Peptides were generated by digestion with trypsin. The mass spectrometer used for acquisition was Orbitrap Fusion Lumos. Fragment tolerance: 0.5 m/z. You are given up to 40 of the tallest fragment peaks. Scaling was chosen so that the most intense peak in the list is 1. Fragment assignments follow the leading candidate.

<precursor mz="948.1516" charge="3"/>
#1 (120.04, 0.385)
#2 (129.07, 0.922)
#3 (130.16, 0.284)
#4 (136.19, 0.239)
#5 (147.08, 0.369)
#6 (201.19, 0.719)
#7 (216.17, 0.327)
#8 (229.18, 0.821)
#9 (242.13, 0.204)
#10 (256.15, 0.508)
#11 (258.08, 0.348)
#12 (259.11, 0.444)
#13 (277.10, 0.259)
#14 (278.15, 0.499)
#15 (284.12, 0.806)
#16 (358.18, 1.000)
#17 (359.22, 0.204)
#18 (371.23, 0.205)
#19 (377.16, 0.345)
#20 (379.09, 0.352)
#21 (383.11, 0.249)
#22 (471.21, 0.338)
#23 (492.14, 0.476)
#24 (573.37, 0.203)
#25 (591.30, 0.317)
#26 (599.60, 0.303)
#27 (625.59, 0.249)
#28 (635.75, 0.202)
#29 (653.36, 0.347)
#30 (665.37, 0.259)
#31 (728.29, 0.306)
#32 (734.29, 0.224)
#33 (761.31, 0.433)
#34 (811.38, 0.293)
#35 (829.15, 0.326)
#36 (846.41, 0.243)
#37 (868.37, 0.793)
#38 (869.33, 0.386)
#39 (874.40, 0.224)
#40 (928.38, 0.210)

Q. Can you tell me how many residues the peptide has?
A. Length: 23 residues.

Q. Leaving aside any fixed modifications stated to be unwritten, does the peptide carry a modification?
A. No modification to report.

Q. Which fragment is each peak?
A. y1 = 147.08, y2 = 278.15, y3 = 377.16, y5 = 653.36, y7 = 868.37, b2 = 229.18, b3 = 358.18, b4 = 471.21, b6 = 728.29, b8 = 928.38, y1-18 = 129.07, b7-18 = 811.38, a2 = 201.19, immonium F = 120.04, immonium Y = 136.19, y7 M+1 = 869.33

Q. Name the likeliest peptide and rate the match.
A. VEELKETVKEEFMPWVSQYLVMK - 99%

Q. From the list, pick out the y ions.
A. y1, y2, y3, y5 and y7.

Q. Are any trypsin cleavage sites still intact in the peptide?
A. 2, C-terminal to K5 and K9.

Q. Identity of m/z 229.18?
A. The signal at m/z 229.18 corresponds to b2, namely the first 2 residues (VE), charge 1+.

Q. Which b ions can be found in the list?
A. b2, b3, b4, b6 and b8.